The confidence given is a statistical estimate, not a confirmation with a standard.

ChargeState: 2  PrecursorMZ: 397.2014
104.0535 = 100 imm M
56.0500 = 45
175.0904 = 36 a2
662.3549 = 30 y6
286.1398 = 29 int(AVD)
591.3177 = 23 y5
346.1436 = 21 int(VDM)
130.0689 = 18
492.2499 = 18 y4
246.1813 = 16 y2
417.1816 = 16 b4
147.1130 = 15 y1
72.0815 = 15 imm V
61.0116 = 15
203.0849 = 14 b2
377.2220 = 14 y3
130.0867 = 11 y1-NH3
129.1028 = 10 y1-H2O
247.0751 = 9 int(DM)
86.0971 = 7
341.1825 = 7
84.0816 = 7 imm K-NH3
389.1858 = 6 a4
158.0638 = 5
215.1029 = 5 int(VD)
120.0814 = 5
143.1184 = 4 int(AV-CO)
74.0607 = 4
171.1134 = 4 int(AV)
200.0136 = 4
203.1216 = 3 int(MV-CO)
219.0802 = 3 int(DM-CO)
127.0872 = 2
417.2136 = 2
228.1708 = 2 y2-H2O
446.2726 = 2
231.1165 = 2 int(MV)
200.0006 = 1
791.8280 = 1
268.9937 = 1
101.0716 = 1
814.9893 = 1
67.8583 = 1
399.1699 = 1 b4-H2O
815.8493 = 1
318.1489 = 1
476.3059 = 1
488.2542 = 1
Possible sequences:
1. MAVDMVK: 0.99
Theoretical neutral mass: 792.3874 Da
Precursor mass error: +1.1 ppm
Order not shown by the fragments: none

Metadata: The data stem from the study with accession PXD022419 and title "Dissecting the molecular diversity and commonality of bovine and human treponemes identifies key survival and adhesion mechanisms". Protease for the digest: trypsin. Acquired on Q Exactive.